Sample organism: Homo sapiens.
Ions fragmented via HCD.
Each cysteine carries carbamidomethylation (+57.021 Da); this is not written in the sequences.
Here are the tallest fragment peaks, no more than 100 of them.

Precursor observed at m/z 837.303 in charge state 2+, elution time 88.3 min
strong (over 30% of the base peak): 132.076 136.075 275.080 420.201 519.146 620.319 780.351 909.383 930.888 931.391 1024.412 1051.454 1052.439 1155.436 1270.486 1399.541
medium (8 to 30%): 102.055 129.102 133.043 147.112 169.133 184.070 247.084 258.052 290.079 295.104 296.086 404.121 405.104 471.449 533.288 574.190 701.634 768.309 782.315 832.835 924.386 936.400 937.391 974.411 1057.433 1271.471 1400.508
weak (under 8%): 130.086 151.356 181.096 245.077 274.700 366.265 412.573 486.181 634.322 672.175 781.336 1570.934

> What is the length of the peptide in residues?
Residues: 13.

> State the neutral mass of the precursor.
Result 1672.591 Da; calc: (m/z − 1.00728) × 2.

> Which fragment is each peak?
102.055 imm E; 133.043 imm C(cam); 245.077 int(ED); 247.084 a2; 258.052 b2-NH3; 275.080 b2; 290.079 int(CE); 404.121 b3; 405.104 int(CED); 420.201 y3; 519.146 b4; 533.288 y4; 620.319 y5; 780.351 y6; 909.383 y7; 1024.412 y8; 1155.436 y9; 1270.486 y10; 1399.541 y11

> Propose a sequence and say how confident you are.
NCEDMDECSIRNM, probability 0.99

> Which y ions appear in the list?
y3, y4, y5, y6, y7, y8, y9, y10 and y11.

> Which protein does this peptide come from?
Fibrillin-1 (FBN1, P35555), residues 569 to 581.

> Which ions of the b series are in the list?
b2, b3 and b4.